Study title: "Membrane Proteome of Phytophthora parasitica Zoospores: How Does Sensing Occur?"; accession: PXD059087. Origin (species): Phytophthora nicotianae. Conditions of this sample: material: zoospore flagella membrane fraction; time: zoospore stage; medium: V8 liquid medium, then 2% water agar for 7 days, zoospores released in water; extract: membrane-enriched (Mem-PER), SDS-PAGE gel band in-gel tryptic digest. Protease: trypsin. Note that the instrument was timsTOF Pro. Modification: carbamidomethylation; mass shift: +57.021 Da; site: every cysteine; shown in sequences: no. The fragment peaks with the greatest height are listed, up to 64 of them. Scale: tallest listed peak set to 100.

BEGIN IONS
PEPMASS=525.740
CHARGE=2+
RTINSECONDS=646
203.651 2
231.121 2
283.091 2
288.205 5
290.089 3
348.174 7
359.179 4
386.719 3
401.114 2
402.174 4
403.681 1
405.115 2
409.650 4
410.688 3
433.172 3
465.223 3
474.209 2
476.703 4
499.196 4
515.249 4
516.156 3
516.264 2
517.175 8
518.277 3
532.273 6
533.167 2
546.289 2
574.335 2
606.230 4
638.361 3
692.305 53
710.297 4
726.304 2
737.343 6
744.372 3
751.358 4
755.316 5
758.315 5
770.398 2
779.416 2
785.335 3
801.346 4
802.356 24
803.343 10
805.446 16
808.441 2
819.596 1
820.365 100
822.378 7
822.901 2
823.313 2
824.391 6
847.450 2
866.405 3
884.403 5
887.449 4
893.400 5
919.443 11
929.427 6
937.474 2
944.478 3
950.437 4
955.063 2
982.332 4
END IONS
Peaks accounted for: 231.121 b2; 288.205 y2; 359.179 b3; 402.174 y6-NH3²⁺; 410.688 y6²⁺; 515.249 y4-NH3; 532.273 y4; 533.167 int QCED; 692.305 y5; 802.356 y6-H2O; 803.343 y6-NH3; 820.365 y6; 919.443 y7
Match: MVQCEDLR (99%)
Mods: only the fixed ones | Formula: C41H71N13O15S2 | Matched intensity: 55% | Backbone bonds with an ion: 5 of 7 | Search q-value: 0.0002